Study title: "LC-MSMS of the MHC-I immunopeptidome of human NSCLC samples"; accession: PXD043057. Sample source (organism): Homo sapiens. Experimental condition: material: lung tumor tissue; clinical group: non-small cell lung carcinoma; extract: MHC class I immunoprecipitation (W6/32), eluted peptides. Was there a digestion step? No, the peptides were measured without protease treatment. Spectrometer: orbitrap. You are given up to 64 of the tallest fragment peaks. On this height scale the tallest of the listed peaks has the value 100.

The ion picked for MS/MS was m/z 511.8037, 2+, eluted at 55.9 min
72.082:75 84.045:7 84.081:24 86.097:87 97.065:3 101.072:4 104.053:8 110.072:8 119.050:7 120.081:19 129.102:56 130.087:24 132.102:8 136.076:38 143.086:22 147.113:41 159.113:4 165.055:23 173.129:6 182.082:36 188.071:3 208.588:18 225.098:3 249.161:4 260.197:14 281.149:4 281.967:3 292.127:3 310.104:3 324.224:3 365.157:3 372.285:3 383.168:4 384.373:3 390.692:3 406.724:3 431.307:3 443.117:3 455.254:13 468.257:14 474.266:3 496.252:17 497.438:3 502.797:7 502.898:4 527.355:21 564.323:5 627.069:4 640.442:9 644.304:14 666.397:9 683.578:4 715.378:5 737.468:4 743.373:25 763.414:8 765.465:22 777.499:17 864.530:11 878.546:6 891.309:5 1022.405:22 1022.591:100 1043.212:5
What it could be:
* GTSHLPGLLK | very strong, 99%
Monoisotopic mass: 1021.5920 Da | Precursor error: +0.8 ppm | Cleavages seen: 6 of 9 | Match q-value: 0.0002 | From protein: Tastin (TROAP, Q12815) | Stretches of unproven order: G1-T2, P6-L8
Matched peaks:
84.081 imm K-NH3
86.097 imm L/I
110.072 imm H
129.102 y1-H2O
130.087 y1-NH3
147.113 y1
260.197 y2
365.157 b4-H2O
383.168 b4
468.257 a5
496.252 b5
502.797 precursor-H2O++
527.355 y5
640.442 y6
763.414 b8
777.499 y7
864.530 y8